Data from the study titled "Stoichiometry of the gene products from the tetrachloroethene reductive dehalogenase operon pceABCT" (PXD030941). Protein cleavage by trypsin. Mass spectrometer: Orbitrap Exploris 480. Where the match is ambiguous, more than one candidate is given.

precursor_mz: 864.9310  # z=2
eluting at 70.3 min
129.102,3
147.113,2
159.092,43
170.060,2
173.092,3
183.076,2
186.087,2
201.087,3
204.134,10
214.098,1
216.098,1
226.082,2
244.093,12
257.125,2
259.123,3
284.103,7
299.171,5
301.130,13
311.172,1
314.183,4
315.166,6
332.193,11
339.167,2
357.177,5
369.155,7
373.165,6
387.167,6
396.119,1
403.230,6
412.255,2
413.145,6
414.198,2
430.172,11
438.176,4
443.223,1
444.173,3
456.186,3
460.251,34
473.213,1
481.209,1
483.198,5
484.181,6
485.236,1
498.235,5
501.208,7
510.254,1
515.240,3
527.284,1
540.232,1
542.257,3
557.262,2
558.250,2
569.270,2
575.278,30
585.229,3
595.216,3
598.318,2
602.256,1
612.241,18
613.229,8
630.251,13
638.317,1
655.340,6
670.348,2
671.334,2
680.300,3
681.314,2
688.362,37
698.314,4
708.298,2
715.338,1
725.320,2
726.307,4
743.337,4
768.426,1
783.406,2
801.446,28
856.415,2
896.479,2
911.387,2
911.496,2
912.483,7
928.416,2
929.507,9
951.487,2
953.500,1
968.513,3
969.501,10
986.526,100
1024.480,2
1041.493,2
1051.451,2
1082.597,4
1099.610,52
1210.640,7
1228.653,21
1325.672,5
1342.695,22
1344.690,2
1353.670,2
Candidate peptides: {"EAWNELGQILDGAQGK": "confident, 99%"}
PTMs: none | Formula: C75H117N21O26 | Theoretical neutral mass: 1727.8479 Da | Bond coverage: 14 of 15 | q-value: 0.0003 | Order taken from the database: E1-A2
Annotated peaks: 147.11 (y1), 204.13 (y2), 332.19 (y3), 403.23 (y4), 460.25 (y5), 575.28 (y6), 688.36 (y7), 801.45 (y8), 929.51 (y9), 986.53 (y10), 1099.61 (y11), 1228.65 (y12), 1342.70 (y13), 201.09 (b2), 387.17 (b3), 501.21 (b4), 630.25 (b5), 743.34 (b6), 928.42 (b8), 1041.49 (b9), 129.10 (y1-H2O), 314.18 (y3-H2O), 315.17 (y3-NH3), 443.22 (y5-NH3), 557.26 (y6-H2O), 558.25 (y6-NH3), 670.35 (y7-H2O), 671.33 (y7-NH3), 911.50 (y9-H2O), 912.48 (y9-NH3), 968.51 (y10-H2O), 969.50 (y10-NH3), 1210.64 (y12-H2O), 1325.67 (y13-NH3), 183.08 (b2-H2O), 369.16 (b3-H2O), 483.20 (b4-H2O), 484.18 (b4-NH3), 612.24 (b5-H2O), 613.23 (b5-NH3), 725.32 (b6-H2O), 726.31 (b6-NH3), 911.39 (b8-NH3), 1024.48 (b9-NH3), 173.09 (a2), 473.21 (a4), 602.26 (a5), 715.34 (a6), 856.42 (prec-NH3²⁺), 186.09 (internal GQ), 216.10 (internal NE-CO), 226.08 (internal NE-H2O), 244.09 (internal NE), 257.13 (internal GAQ), 299.17 (internal LGQ), 301.13 (internal WN), 339.17 (internal NEL-H2O), 357.18 (internal NEL), 412.26 (internal LGQI), 414.20 (internal NELG), 430.17 (internal WNE), 159.09 (Imm-W)